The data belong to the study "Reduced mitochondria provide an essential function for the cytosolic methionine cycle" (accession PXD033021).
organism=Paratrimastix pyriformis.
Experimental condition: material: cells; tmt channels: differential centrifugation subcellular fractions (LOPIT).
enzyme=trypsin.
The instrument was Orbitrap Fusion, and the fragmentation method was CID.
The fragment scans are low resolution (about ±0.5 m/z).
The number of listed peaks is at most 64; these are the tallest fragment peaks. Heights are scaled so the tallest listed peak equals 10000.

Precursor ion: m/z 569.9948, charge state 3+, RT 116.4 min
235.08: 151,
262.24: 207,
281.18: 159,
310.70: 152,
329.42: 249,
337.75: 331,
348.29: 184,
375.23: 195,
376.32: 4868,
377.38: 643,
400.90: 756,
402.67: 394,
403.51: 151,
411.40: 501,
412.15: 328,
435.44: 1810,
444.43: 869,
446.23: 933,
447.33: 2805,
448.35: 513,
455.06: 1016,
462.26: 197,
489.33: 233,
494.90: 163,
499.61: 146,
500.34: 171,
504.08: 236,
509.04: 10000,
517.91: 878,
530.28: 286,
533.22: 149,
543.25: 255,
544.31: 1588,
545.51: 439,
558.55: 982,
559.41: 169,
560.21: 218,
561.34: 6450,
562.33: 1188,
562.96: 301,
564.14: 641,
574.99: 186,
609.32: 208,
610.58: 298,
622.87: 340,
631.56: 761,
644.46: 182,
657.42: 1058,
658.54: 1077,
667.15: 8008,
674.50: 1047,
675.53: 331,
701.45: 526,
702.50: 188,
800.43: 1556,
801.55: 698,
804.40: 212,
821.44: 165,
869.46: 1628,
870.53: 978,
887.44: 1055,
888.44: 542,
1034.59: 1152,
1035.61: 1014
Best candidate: [TMT6plex]-AIDDGVSFLNAK[TMT6plex]
Probability: 99%
PTMs: a TMT 6/10/11-plex tag on the N-terminus and a TMT 6/10/11-plex tag on K12 | Formula: C71[13C]8H128N16[15N]2O23 | Monoisotopic mass: 1706.9609 Da | Mass error: +1.0 ppm | Explained intensity: 85% | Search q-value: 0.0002 | Protein match: Ribonuclease CAF1 (PAPYR_4127, A0ABQ8UKJ9) | Residues: 118-129 | Precursor neutral mass: 1706.963 Da | Residues whose order the peaks leave open: A1-G5
Interpreted peaks:
376.32 → y1
447.33 → y2
561.34 → y3
674.50 → y4
337.75 → y4 2+
411.40 → y5 2+
455.06 → y6 2+
701.45 → b5
800.43 → b6
400.90 → b6 2+
887.44 → b7
444.43 → b7 2+
1034.59 → b8
517.91 → b8 2+
631.56 → b10 2+
667.15 → b11 2+
544.31 → y3-NH3
657.42 → y4-NH3
869.46 → b7-H2O
435.44 → b7-H2O 2+
509.04 → b8-H2O 2+
446.23 → y6-NH3 2+ or y6-H2O 2+
377.38 → y1 isotope
448.35 → y2 isotope
545.51 → y3-NH3 isotope
562.33 → y3 isotope
675.53 → y4 isotope
702.50 → b5 isotope
801.55 → b6 isotope
870.53 → b7-H2O isotope
888.44 → b7 isotope